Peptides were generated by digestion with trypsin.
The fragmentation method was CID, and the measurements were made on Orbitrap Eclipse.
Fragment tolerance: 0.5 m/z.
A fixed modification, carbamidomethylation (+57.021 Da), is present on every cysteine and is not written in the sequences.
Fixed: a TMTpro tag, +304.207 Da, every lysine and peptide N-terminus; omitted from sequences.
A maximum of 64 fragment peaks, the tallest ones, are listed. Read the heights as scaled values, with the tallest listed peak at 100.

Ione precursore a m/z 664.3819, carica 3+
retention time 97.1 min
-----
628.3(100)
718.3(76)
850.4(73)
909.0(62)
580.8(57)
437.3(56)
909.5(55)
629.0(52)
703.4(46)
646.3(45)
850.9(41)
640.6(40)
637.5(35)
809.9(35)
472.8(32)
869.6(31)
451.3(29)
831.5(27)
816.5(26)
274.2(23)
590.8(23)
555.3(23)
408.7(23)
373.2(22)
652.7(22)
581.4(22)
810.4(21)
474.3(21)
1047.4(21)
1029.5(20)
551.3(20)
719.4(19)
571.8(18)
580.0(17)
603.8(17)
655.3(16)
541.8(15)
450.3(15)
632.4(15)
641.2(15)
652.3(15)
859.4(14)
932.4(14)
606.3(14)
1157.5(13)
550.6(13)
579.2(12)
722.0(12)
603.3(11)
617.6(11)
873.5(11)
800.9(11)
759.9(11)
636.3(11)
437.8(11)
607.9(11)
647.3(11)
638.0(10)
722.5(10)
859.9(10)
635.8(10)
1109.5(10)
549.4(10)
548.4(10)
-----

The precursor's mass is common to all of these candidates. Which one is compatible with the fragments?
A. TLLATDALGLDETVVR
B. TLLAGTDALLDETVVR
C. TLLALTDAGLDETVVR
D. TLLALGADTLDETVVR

Candidate D.

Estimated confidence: 0.99
Ion assignments: 628.3 b10-H2O 2+, 718.3 y6, 850.4 b14-H2O 2+, 909.0 b15 2+, 580.8 b9 2+, 703.4 b4, 637.5 b10 2+, 809.9 b13 2+, 831.5 y7, 816.5 b5, 274.2 y2, 373.2 y3, 474.3 y4, 1047.4 y9, 719.4 y6 M+1, 632.4 b3, 859.4 b14 2+, 932.4 y8, 603.3 y5, 873.5 b6, 800.9 b13-H2O 2+, 759.9 b12 2+